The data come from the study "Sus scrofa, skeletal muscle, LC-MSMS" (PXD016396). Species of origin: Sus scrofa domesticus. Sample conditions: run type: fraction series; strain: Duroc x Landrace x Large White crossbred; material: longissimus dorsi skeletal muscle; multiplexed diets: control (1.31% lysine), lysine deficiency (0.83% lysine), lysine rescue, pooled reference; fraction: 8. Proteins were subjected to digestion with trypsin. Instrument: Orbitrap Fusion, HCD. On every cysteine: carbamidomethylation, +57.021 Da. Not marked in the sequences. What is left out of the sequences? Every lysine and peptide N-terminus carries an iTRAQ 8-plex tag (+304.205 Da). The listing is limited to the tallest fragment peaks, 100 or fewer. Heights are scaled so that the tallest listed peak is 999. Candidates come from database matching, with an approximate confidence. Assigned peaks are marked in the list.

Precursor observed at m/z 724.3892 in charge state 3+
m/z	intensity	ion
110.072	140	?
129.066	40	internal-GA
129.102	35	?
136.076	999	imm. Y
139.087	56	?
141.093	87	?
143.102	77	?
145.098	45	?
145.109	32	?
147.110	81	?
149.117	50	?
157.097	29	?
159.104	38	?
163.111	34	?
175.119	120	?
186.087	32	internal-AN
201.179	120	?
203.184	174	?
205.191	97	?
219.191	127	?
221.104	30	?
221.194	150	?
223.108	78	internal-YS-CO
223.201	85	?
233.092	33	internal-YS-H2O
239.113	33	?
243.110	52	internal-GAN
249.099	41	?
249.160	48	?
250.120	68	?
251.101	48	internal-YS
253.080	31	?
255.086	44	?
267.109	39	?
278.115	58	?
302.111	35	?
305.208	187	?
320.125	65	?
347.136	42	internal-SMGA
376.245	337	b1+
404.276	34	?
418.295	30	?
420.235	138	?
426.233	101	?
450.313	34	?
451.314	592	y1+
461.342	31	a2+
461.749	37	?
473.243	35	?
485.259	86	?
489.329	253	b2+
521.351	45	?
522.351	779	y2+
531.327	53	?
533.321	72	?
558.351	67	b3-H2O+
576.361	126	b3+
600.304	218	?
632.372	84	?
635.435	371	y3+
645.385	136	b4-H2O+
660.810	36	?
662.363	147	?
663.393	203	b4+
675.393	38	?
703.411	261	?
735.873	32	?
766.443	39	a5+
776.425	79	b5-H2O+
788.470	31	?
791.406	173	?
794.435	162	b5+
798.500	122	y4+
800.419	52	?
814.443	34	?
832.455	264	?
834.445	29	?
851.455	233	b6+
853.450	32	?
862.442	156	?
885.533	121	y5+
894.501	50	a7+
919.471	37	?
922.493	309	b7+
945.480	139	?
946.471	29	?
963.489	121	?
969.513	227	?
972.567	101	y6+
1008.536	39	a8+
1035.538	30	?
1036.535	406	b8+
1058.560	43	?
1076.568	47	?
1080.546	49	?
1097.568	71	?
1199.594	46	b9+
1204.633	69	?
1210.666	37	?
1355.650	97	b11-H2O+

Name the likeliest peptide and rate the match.
ALSSMGANYSSYLAK
Match confidence: firm, 99%
Not ruled out: none found

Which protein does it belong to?
Troponin T, fast skeletal muscle (TNNT3, Q75NG9), residues 159 to 173.

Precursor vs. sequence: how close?
Error in ppm: -4.4 (calculated m/z 724.3924).

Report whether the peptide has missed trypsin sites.
None present.

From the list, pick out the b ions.
b1, b2, b3, b4, b5, b6, b7, b8 and b9.